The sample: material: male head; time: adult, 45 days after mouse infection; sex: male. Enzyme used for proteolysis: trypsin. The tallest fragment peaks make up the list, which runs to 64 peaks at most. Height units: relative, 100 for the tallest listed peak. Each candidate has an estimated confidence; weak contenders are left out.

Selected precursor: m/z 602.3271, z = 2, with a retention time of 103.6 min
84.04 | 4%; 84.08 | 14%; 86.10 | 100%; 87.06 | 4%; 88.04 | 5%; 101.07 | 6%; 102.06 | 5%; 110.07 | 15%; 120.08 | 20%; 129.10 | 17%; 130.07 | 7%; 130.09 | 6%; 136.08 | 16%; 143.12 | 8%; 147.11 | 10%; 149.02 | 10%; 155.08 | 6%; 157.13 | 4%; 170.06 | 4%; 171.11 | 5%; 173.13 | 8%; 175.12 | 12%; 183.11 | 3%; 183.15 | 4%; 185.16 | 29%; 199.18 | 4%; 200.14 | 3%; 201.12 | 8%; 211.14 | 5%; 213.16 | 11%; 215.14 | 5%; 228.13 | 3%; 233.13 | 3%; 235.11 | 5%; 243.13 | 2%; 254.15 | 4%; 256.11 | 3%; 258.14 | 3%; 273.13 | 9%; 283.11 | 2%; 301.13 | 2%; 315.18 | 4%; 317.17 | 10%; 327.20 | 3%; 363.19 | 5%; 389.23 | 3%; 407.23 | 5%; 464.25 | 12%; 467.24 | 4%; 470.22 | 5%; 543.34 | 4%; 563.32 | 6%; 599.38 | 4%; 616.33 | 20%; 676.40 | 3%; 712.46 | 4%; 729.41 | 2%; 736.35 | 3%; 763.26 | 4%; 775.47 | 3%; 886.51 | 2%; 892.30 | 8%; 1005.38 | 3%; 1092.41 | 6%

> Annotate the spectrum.
147.11 y(1) +K; 407.23 y(3) +PY; 464.25 y(4) +G; 563.32 y(5) +V; 676.40 y(6) +I; 775.47 y(7) +V; 301.13 b(2) +NW; 129.10 y(1)-H2O; 130.09 y(1)-NH3; 886.51 y(8)-NH3; 87.06 a(1); 273.13 a(2); 254.15 int. VGP; 84.08 Imm-K-NH3; 86.10 Imm-L/I; 101.07 Imm-Q; 136.08 Imm-Y

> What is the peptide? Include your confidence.
NWQVIVGPYK (secure)

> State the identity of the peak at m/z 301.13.
The peak at m/z 301.13 is the ion b(2), which here means the first 2 residues (NW), charge 1+.